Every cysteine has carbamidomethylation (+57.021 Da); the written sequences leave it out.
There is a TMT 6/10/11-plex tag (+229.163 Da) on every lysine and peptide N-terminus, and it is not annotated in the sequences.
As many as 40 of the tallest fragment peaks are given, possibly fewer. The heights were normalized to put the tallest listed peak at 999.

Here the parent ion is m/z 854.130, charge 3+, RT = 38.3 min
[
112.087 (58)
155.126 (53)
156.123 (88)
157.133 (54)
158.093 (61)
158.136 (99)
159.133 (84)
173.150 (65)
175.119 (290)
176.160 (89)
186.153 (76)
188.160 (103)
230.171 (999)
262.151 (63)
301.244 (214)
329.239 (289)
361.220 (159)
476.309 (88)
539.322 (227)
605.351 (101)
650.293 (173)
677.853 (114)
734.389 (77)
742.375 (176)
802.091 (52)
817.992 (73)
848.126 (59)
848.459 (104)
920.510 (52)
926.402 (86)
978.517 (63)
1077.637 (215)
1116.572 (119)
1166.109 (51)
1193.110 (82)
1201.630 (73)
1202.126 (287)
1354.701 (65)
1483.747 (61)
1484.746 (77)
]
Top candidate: VFEKDEAKFECEVSR
How sure: 99%
Other possibilities: none
PTMs: only the fixed ones
Calculated mass: 2559.3612 Da
Matched intensity: 74%
Source protein: Titin (Ttn, A2ASS6)
Precursor neutral mass: 2559.368 Da
Order taken from the database: K4-D5, A7-K8, F9-E10, C11-E12
Matched peaks: 175.119: y_1+; 262.151: y_2+; 361.220: y_3+; 650.293: y_5+; 926.402: y_7+; 1354.701: y_9+; 677.853: y_9++; 1483.747: y_10+; 742.375: y_10++; 978.517: y_12++; 1116.572: y_14++; 329.239: b_1+; 476.309: b_2+; 605.351: b_3+; 1077.637: b_5+; 539.322: b_5++; 817.992: b_8++; 158.093: y_1-NH3+; 301.244: a_1+; 848.126: parent-H2O+++; 848.459: parent-NH3+++; 112.087: imm(R-NH3); 230.171: intact tag; 1484.746: y_10+ isotope

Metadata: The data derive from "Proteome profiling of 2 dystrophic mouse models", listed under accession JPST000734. Sample organism: Mus musculus. Recorded for this sample: strain: C57BL/6 background; material: tibialis anterior muscle; health: mixed: healthy and Duchenne muscular dystrophy models; time: 80 weeks of age; multiplexed genotypes: wild type, mdx, mdx52 (3 mice each); fraction: IEF fraction 62. Peptides were produced with trypsin as the protease. Fragmentation was carried out by HCD, with Q Exactive as the instrument.